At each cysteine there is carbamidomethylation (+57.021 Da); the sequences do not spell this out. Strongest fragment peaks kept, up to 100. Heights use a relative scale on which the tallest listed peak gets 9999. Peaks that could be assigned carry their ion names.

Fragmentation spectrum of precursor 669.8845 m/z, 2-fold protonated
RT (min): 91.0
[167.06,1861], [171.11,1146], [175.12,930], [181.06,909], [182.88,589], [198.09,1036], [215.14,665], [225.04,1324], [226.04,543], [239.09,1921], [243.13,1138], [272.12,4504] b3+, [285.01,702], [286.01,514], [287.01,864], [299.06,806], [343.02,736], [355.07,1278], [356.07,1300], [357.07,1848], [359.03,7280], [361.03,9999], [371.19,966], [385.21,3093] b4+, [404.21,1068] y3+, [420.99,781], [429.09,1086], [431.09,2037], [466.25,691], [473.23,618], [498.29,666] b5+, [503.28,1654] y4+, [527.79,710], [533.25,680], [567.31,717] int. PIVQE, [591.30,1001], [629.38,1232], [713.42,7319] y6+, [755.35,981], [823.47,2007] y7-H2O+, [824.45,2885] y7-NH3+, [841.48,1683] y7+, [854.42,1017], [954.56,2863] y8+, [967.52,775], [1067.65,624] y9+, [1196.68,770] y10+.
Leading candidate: AAELLQPIVQEK, 99%
Calculated monoisotopic mass: 1337.7555 Da
Error: -0.8 ppm
Backbone bonds with an ion: 7 of 11
Protein match: Glycine cleavage system H protein 5 (gcvH5, O66720)
Residues whose order the peaks leave open: P7-I8, Q10-K12

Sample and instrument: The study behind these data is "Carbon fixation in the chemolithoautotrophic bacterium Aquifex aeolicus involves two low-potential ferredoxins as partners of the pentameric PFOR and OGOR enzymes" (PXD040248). This sample is of Aquifex aeolicus origin. Digestion protease: trypsin. The mass spectrometer used was Q Exactive, with HCD as the fragmentation method.